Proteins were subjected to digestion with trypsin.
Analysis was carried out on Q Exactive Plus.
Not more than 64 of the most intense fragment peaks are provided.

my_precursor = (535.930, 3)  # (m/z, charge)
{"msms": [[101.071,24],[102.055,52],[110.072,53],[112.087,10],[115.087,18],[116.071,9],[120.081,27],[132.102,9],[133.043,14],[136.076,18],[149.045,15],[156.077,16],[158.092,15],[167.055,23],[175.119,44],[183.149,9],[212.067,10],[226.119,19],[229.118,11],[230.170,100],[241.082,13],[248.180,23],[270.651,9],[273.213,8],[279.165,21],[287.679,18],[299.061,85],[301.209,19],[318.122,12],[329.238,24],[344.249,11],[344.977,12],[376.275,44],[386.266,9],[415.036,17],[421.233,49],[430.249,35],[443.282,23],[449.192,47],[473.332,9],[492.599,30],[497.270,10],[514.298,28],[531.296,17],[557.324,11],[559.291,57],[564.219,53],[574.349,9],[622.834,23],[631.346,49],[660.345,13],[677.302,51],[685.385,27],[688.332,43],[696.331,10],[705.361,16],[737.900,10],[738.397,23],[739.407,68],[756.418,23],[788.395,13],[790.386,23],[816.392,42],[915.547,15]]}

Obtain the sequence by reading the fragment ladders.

Neutral mass 1604.768 Da (precursor m/z 535.930, 3+).

y ions in order from the C-terminus, measured from water plus a proton (19.018):
y1 175.119: +156.101 = R
y3 449.192: +274.073 = a gap that may be C(+57.02) + N (this step gives no order)
y4 564.219: +115.027 = D
y5 677.302: +113.083 = L/I
y6 790.386: +113.084 = L/I
MH+ minus the last y ion: 815.39 = unidentified residues

For the b series, read from the N-terminus and start from a proton (1.007):
b1 301.209: +300.202 = A with the terminal +229.16
b2 430.249: +129.040 = E
b3 559.291: +129.042 = E
b4 688.332: +129.041 = E
b5 816.392: +128.060 = Q

Putting the steps together: (+229.16)-AEEEQLLD[274.073 Da]R. This is not a full sequence. Leu and Ile weigh the same, so both are written L.

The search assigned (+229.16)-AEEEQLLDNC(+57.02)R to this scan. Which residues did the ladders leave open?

- NC(+57.02): calculated 274.074, observed 274.073
The peptide's calculated mass is 1604.767 Da.

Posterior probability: 99%
What each peak is: {"tag ion": 230.17, "b3": 559.29, "y4": 564.22, "immonium E": 102.06, "y5": 677.30, "y3": 449.19, "y1": 175.12, "b4": 688.33, "b5": 816.39, "b2": 430.25, "immonium Q": 101.07, "y6": 790.39, "b1": 301.21, "a3": 531.30, "y1-17": 158.09, "immonium C(cam)": 133.04, "a5": 788.40, "y2-17": 318.12, "immonium R-17": 112.09, "a1": 273.21}